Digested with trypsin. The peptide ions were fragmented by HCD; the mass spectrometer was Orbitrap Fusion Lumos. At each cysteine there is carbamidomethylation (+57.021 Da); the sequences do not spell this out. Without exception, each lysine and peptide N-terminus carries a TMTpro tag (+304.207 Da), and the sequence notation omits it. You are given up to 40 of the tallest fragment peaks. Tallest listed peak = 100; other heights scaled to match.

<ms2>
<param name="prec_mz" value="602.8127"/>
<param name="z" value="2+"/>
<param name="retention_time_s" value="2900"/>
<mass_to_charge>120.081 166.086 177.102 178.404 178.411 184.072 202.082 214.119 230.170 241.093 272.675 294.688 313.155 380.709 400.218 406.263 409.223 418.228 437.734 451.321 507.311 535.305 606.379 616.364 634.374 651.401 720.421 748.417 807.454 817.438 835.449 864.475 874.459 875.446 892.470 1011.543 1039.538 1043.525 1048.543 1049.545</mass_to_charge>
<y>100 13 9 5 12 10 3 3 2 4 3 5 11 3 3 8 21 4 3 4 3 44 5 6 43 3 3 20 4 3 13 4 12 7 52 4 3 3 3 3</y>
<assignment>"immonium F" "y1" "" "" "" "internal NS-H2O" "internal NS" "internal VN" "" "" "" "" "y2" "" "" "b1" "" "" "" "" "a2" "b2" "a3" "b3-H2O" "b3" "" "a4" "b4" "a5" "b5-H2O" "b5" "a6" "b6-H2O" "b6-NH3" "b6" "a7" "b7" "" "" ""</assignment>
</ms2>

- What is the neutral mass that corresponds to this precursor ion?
  The value is 1203.611 Da, the product of (m/z − 1.00728) and 2.

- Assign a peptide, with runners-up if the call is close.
  TEVNSGFF
Estimated probability: 0.99

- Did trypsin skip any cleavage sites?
  No missed sites.

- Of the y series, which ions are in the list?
  y1 and y2.

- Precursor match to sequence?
  By calculation the m/z is 602.8121, which means an error of +1.0 ppm.